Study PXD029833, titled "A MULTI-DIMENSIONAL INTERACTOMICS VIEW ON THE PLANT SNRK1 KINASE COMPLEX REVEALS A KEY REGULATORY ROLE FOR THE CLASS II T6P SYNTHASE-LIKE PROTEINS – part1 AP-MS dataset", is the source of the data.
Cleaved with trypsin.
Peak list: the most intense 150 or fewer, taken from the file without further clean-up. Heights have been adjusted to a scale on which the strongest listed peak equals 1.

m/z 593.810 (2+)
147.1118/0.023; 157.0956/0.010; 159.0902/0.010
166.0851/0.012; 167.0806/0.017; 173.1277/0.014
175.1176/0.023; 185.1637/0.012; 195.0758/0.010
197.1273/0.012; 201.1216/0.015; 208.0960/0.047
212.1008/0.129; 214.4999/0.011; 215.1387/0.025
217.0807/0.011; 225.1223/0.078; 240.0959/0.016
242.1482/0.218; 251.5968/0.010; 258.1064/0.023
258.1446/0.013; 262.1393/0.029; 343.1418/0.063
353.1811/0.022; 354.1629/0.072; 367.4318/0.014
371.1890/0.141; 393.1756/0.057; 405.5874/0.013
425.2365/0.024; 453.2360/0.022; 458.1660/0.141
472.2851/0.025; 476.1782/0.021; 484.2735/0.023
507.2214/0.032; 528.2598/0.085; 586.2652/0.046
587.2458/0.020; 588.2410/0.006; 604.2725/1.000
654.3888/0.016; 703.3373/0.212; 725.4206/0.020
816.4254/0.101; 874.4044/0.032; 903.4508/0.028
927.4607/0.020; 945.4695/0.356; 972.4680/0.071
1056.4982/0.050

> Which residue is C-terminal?
K (lysine).

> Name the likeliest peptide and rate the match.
{"LQELVPNMDK": 0.99}

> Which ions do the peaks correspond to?
147.1118 = y1; 197.1273 = int. VP; 212.1008 = int. PN; 225.1223 = b2-NH3; 240.0959 = int. QE-H2O; 242.1482 = b2; 258.1064 = int. QE; 262.1393 = y2; 343.1418 = int. PNM; 353.1811 = b3-H2O; 354.1629 = b3-NH3; 371.1890 = b3; 393.1756 = y3; 458.1660 = int. PNMD; 484.2735 = b4; 507.2214 = y4; 528.2598 = y9-H2O(2+); 586.2652 = y5-H2O; 587.2458 = y5-NH3; 604.2725 = y5; 703.3373 = y6; 816.4254 = y7; 927.4607 = y8-H2O; 945.4695 = y8; 1056.4982 = y9-NH3

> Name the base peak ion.
m/z 604.2725: y5, the last 5 residues (PNMDK), charge 1+.